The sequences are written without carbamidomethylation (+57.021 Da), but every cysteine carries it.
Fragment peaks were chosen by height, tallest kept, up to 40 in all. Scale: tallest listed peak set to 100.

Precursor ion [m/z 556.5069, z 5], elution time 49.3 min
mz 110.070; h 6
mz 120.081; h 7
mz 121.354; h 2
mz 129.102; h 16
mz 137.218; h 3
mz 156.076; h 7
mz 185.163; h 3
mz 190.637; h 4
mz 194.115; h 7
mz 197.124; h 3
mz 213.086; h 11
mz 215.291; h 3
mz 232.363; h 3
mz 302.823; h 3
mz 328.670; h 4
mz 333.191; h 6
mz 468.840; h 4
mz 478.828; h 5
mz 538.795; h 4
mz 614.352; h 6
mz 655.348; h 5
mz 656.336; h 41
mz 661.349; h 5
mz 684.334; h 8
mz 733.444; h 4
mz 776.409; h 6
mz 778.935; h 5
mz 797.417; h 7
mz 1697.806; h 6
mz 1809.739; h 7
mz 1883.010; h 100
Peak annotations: 333.191 -> y2 +WK, 656.336 -> y5 +PPE, 328.670 -> y5++, 1883.010 -> y16, 684.334 -> b6, 797.417 -> b7 +L, 129.102 -> y1-H2O, 213.086 -> internal-PD, 120.081 -> F immonium
Match: M[Oxidation]KPVPDLVPGNFKSQLQKVPPEWK (confidence 0.55)
Precursor neutral mass: 2777.498 Da

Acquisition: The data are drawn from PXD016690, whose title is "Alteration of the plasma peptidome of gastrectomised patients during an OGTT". The sample was obtained from Homo sapiens. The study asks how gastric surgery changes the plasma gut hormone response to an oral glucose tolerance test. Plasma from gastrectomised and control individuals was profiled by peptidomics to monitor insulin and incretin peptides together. Experimental condition: material: blood plasma; extract: acetonitrile precipitation and HLB solid-phase extraction (peptides). There was no protease digestion in this experiment. The mass spectrometer was Q Exactive.